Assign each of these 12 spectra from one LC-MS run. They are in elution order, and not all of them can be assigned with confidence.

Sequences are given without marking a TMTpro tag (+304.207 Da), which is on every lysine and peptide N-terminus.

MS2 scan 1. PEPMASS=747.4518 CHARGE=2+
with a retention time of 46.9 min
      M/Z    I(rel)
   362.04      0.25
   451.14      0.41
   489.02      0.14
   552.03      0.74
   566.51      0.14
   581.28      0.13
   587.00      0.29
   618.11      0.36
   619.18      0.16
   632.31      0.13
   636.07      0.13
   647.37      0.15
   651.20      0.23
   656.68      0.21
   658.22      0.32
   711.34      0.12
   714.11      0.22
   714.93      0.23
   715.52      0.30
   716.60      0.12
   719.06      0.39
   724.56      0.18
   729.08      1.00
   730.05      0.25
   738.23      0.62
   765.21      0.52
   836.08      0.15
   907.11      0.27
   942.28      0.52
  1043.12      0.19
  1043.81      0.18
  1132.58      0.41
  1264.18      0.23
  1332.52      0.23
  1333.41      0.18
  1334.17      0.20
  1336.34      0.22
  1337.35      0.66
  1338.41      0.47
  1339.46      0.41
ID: GPQAANVTK, 0.99
Monoisotopic mass: 1492.8859 Da; Measured neutral mass: 1492.889 Da; Residues the ladder does not order: P2-Q3
Fragment assignments: 362.04 (b1), 451.14 (y1), 552.03 (y2), 566.51 (y8++), 587.00 (b3), 651.20 (y3), 658.22 (b4), 729.08 (b5), 730.05 (b5 isotope), 738.23 (precursor-H2O++), 765.21 (y4), 836.08 (y5), 907.11 (y6), 942.28 (b7), 1043.12 (b8), 1132.58 (y8)

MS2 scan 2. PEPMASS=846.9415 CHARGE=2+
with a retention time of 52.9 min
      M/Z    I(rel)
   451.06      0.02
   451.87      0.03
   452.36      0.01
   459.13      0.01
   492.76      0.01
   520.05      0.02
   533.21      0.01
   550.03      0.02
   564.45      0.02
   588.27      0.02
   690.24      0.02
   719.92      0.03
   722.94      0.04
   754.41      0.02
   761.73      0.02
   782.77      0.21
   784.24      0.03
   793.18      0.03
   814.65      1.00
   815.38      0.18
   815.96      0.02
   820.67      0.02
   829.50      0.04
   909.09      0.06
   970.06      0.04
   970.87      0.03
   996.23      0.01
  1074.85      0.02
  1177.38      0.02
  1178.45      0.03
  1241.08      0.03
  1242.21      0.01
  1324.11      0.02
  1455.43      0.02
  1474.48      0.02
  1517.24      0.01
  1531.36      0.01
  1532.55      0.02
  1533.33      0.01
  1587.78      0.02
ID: M(ox)VGDADSM(ox)VK, 0.90
Monoisotopic mass: 1691.8719 Da; Measured neutral mass: 1691.868 Da; Residues the ladder does not order: V2-D4, A5-D6, S7-V9
Fragment assignments: 451.06 (y1), 451.87 (b1), 722.94 (b4), 784.24 (y4), 909.09 (b6), 970.06 (y6), 970.87 (y6 isotope)

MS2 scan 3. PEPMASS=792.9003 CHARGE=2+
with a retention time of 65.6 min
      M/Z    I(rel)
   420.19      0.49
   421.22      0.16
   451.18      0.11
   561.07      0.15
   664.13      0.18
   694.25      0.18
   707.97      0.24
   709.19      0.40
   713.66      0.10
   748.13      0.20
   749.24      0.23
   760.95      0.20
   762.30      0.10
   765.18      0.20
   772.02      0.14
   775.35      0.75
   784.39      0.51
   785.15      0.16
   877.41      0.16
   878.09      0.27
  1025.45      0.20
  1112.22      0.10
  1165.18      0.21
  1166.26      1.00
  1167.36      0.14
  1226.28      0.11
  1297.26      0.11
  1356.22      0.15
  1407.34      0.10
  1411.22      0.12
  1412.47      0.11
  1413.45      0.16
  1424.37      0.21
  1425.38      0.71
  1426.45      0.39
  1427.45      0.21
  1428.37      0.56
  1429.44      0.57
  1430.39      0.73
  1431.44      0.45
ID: DSLQEFSNANR, 0.90
Monoisotopic mass: 1583.7864 Da; Measured neutral mass: 1583.786 Da; Residues the ladder does not order: S2-Q4, S7-R11
Fragment assignments: 420.19 (b1), 421.22 (b1 isotope), 561.07 (y5), 707.97 (y6), 748.13 (b4), 877.41 (b5), 1165.18 (y10)

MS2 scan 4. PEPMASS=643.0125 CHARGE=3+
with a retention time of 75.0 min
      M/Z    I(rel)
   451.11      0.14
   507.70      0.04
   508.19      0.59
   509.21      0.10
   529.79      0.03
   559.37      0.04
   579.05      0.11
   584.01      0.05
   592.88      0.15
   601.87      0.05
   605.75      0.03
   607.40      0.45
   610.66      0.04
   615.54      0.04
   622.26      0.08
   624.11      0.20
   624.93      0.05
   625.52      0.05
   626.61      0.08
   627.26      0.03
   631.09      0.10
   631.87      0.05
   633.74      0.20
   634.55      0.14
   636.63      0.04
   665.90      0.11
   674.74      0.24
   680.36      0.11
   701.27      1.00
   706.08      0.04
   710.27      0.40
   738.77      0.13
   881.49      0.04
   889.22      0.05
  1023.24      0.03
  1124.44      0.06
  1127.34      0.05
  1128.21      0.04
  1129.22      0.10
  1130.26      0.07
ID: IDVDENQETAGK, 0.90
Monoisotopic mass: 1926.0191 Da; Measured neutral mass: 1926.016 Da; Residues the ladder does not order: I1-E8
Fragment assignments: 451.11 (y1), 508.19 (y2), 509.21 (y2 isotope), 579.05 (y3), 624.11 (b8++), 665.90 (b9-H2O++), 674.74 (b9++), 680.36 (y4), 701.27 (b10-H2O++), 710.27 (b10++), 738.77 (b11++)

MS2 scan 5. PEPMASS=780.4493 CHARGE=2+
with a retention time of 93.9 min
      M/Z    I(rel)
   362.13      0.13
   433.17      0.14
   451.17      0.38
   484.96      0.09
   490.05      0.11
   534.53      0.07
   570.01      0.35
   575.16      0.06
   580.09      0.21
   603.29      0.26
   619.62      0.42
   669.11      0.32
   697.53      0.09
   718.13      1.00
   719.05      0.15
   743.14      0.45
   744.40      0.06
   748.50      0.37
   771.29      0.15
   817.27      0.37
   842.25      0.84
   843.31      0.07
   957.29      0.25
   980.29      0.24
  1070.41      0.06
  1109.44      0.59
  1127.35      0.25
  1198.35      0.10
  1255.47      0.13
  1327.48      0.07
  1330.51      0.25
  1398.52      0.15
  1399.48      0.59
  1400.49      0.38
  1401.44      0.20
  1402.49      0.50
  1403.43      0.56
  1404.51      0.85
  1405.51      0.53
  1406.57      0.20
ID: GAGLDVYEK, 0.99
Monoisotopic mass: 1558.8852 Da; Measured neutral mass: 1558.884 Da; Residues the ladder does not order: none
Fragment assignments: 362.13 (b1), 433.17 (b2 or y1-H2O), 451.17 (y1), 490.05 (b3), 575.16 (a4), 580.09 (y2), 603.29 (b4), 718.13 (b5), 719.05 (b5 isotope), 743.14 (y3), 771.29 (precursor-H2O++), 817.27 (b6), 842.25 (y4), 843.31 (y4 isotope), 957.29 (y5), 980.29 (b7), 1070.41 (y6), 1109.44 (b8), 1127.35 (y7), 1198.35 (y8)

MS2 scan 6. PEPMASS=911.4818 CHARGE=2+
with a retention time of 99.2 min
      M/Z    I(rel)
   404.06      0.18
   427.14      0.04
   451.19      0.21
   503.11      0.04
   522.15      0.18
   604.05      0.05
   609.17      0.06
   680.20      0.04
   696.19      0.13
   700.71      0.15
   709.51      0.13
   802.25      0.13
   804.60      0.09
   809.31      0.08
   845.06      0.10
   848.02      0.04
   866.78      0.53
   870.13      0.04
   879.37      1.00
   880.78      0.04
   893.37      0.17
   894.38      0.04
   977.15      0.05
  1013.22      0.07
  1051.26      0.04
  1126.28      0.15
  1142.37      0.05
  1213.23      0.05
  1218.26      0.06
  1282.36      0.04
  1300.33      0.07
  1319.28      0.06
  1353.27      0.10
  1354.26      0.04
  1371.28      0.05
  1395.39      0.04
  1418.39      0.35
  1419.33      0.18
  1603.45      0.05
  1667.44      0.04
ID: M(ox)LDEAGFTDAK, 0.90
Monoisotopic mass: 1820.9475 Da; Measured neutral mass: 1820.949 Da; Residues the ladder does not order: M1-D3, A5-D9
Fragment assignments: 451.19 (y1), 522.15 (y2), 680.20 (b3), 809.31 (b4), 1013.22 (y7), 1142.37 (y8), 1282.36 (b9-H2O), 1300.33 (b9), 1353.27 (b10-H2O or y10-NH3), 1371.28 (b10)

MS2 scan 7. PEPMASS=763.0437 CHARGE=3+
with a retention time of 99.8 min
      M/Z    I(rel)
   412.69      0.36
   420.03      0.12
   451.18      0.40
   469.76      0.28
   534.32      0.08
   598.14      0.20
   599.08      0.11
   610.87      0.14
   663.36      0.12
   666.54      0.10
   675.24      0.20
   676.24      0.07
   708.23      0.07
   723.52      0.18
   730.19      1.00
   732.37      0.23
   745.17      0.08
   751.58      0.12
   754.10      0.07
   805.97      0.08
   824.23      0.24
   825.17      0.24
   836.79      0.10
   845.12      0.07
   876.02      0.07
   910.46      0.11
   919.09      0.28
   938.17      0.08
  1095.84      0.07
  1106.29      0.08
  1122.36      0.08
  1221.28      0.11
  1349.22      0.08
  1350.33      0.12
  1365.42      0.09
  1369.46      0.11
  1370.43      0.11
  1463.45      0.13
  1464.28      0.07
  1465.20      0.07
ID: NGGNNDTGWENPEFK, 0.90
Monoisotopic mass: 2286.1162 Da; Measured neutral mass: 2286.109 Da; Residues the ladder does not order: N1-D6, T7-W9, P12-E13
Fragment assignments: 412.69 (y4++), 451.18 (y1), 469.76 (y5++), 534.32 (y6++), 598.14 (y2), 610.87 (b9++), 675.24 (b10++), 732.37 (b11++), 824.23 (y4), 845.12 (b13++), 876.02 (b6), 919.09 (b14++), 938.17 (y5), 1349.22 (b10), 1463.45 (b11), 1464.28 (b11 isotope)

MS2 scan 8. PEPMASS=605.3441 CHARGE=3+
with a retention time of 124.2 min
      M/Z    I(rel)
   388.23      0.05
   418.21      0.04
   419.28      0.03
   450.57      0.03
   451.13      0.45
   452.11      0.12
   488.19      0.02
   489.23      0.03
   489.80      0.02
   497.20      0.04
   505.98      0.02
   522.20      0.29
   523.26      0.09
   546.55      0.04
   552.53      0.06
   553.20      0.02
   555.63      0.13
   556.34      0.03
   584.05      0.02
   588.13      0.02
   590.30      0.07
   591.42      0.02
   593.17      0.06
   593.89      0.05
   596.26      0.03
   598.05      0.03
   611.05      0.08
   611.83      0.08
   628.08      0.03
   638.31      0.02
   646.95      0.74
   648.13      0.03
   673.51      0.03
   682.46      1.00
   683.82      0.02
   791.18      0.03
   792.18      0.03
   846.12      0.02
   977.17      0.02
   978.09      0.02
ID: LPLYGEDEAAK, 0.99
Monoisotopic mass: 1813.0119 Da; Measured neutral mass: 1813.010 Da; Residues the ladder does not order: P2-E8
Fragment assignments: 418.21 (b1), 451.13 (y1), 452.11 (y1 isotope), 497.20 (b2-H2O), 522.20 (y2), 523.26 (y2 isotope), 593.17 (y3), 646.95 (b9++), 682.46 (b10++)

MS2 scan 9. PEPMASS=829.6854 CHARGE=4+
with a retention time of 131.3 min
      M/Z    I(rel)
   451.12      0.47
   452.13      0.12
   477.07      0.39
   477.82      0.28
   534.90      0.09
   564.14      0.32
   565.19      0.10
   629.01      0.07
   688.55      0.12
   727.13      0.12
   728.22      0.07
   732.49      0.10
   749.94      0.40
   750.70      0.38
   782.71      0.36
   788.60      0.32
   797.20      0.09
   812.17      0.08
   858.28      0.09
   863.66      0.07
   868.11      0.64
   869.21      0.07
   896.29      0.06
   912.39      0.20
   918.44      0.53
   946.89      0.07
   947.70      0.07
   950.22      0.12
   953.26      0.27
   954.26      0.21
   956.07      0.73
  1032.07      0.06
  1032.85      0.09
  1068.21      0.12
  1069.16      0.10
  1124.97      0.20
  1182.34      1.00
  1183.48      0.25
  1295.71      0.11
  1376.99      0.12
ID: QHLYEVNM(ox)GATAVGTGLNADPEYIK, 0.90
Monoisotopic mass: 3314.7102 Da; Measured neutral mass: 3314.712 Da; Residues the ladder does not order: Q1-A10, A12-V13, G16-L17, N18-A19, P21-E22
Fragment assignments: 451.12 (y1), 452.13 (y1 isotope), 477.07 (y5++), 534.90 (y6++), 564.14 (y2), 565.19 (y2 isotope), 727.13 (y3), 728.22 (y3 isotope), 732.49 (b10++), 782.71 (b11++), 868.11 (b13++), 896.29 (b14++), 946.89 (b15++), 953.26 (y5), 1032.07 (b17++), 1068.21 (y6), 1069.16 (y6 isotope), 1124.97 (b19++), 1182.34 (b20++), 1376.99 (b23++)

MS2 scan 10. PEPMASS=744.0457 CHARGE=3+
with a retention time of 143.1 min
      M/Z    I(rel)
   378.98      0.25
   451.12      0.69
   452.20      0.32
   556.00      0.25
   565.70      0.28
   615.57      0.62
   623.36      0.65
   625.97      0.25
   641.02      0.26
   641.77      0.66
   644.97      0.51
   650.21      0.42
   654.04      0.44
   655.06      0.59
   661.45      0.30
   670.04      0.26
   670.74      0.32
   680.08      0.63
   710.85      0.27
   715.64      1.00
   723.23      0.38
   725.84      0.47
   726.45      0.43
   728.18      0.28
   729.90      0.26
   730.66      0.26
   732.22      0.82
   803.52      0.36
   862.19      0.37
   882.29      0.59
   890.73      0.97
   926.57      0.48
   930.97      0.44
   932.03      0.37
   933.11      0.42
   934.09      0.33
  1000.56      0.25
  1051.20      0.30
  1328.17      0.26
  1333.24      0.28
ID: GNPTVEVEVYTETGAFGR, 0.60
Measured neutral mass: 2229.115 Da
Fragment assignments: 378.98 (y3), 615.57 (b9++ or y11++), 926.57 (b15++)

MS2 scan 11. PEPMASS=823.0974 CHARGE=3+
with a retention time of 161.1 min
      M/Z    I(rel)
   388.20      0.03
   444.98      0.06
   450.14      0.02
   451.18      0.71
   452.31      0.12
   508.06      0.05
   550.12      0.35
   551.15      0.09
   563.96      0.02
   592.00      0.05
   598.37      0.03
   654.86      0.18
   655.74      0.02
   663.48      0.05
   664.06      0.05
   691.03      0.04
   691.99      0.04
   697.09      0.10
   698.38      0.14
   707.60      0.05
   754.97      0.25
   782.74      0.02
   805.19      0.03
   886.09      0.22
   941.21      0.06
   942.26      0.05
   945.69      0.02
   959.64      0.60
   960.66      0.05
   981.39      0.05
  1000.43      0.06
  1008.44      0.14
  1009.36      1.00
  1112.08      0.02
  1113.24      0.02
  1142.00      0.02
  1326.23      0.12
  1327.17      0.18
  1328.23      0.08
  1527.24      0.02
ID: YGEQNSETISLDEFVK, 0.99
Monoisotopic mass: 2466.2775 Da; Measured neutral mass: 2466.270 Da; Residues the ladder does not order: Y1-E7, T8-I9, S10-L11, D12-E13
Fragment assignments: 451.18 (y1), 452.31 (y1 isotope), 550.12 (y2), 551.15 (y2 isotope), 654.86 (b9-H2O++), 663.48 (b9++), 697.09 (y3), 698.38 (b10-H2O++), 754.97 (b11-H2O++), 886.09 (b13++), 941.21 (y5), 959.64 (b14++), 1009.36 (b15++), 1112.08 (b7), 1326.23 (b9)

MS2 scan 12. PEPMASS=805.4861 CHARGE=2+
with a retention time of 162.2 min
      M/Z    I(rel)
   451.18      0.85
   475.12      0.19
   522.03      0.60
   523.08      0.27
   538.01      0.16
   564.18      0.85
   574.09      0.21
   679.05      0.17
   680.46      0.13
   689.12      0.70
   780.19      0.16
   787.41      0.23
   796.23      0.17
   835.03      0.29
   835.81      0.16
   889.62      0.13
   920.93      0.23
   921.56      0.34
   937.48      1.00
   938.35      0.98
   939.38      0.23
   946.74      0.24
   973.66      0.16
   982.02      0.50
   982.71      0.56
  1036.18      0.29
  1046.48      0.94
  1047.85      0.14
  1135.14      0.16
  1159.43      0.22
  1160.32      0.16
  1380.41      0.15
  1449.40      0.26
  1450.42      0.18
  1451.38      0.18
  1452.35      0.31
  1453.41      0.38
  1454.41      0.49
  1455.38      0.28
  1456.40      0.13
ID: GLVDLEDLK, 0.95
Monoisotopic mass: 1608.9584 Da; Measured neutral mass: 1608.958 Da; Residues the ladder does not order: G1-L2, L5-E6
Fragment assignments: 451.18 (y1), 475.12 (b2), 564.18 (y2), 574.09 (b3), 679.05 (y3), 689.12 (b4), 796.23 (precursor-H2O++), 921.56 (y5), 1036.18 (y6), 1046.48 (b7), 1159.43 (b8), 1160.32 (b8 isotope)

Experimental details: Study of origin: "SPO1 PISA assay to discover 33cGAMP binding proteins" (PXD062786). Organism of origin: Bacillus phage SPO1. Sample conditions: material: phage-infected cell lysate; extract: soluble protein after heat treatment (PISA); multiplexed conditions: buffer control, 3′3′-cGAMP 200 µM, 3′3′-cGG 200 µM; heat gradient 48–58 °C. enzyme=trypsin. The measurements used Orbitrap Eclipse as the mass spectrometer and CID for fragmentation. Fragment masses are of low resolution, good to about 0.5 m/z.